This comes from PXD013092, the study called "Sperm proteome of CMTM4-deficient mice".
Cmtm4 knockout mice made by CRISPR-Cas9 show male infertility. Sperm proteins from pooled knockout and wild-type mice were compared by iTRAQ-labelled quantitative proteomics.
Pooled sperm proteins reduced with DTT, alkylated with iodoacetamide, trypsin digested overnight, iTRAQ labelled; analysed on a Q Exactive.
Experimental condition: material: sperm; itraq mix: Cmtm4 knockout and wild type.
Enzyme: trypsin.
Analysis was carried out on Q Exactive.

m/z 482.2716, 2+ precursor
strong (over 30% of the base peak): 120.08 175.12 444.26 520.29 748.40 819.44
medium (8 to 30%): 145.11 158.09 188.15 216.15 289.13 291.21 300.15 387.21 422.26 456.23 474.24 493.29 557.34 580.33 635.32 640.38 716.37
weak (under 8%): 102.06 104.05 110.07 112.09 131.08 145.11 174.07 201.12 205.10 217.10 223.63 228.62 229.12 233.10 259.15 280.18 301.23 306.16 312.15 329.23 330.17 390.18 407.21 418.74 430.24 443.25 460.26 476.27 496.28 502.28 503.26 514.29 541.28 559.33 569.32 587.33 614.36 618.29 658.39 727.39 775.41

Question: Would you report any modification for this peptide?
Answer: Yes. Present: an iTRAQ 4-plex tag on the N-terminus.

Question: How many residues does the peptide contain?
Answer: 7 residues in total.

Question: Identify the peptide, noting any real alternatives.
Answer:
1. [iTRAQ4plex]-ALDLTMR, probability 0.99

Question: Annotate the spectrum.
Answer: y1 175.12; y2 306.16; y3 407.21; y4 520.29; y5 635.32; y6 748.40; b1 216.15; b2 329.23; b3 444.26; b4 557.34; b5 658.39; y1-NH3 158.09; y2-NH3 289.13; y3-NH3 390.18; y4-H2O 502.28; y4-NH3 503.26; y5-NH3 618.29; b5-H2O 640.38; a1 188.15; a2 301.23; internal-LD-CO 201.12; internal-TM-CO 205.10; internal-LD 229.12; internal-TM 233.10; internal-DLT-H2O 312.15; internal-DLT 330.17; internal-LDLT 443.25; M immonium 104.05; R-NH3 immonium 112.09; tag ion 145.11

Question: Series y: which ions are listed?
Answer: y1, y2, y3, y4, y5 and y6.

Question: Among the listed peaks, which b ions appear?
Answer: b1, b2, b3, b4 and b5.

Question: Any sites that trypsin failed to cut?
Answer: The peptide contains none.

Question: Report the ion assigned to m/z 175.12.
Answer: The signal at m/z 175.12 corresponds to y1, namely the last residue (R), charge 1+.